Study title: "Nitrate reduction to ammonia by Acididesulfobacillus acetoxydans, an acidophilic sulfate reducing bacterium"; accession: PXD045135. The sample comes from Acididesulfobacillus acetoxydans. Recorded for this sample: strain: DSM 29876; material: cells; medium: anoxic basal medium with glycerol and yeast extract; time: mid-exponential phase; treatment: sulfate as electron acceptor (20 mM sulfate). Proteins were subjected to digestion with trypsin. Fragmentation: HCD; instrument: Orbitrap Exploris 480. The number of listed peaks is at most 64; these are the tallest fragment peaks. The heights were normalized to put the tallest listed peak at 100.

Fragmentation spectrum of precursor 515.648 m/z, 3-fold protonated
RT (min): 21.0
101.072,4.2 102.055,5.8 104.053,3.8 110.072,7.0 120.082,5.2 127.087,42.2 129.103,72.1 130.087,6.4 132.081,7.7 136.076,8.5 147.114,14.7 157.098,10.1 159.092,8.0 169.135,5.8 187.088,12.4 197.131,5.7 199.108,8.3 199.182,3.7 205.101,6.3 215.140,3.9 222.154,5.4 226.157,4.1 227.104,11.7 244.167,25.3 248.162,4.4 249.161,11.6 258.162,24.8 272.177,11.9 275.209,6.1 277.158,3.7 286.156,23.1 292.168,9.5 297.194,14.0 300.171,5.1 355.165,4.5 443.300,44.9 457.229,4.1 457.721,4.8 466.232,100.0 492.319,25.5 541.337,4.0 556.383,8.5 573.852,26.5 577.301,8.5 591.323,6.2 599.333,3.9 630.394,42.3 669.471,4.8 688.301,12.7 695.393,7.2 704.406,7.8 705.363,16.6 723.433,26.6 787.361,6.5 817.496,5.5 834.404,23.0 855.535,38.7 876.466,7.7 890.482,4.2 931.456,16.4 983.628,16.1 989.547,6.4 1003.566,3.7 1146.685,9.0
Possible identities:
1. VWIYKGEILPAKK (99%)
Bond coverage: 10 of 12
Source protein: Small ribosomal subunit protein uS3 (rpsC, A0A8S0XVA3)
Residues: 199-211
Precursor neutral mass: 1543.922 Da
Order taken from the database: G6-E7, P10-A11
Identified fragments:
102.055 → immonium E
129.103 → y_1-H2O
130.087 → y_1-NH3
136.076 → immonium Y
147.114 → y_1
159.092 → immonium W
222.154 → y_4 2+
258.162 → a_2
275.209 → y_2
286.156 → b_2
297.194 → PAK internal
443.300 → y_4
492.319 → y_9 2+
556.383 → y_5
573.852 → y_10 2+
630.394 → y_11 2+
669.471 → y_6
723.433 → y_12 2+
855.535 → y_8
876.466 → b_7
983.628 → y_9
989.547 → b_8
1146.685 → y_10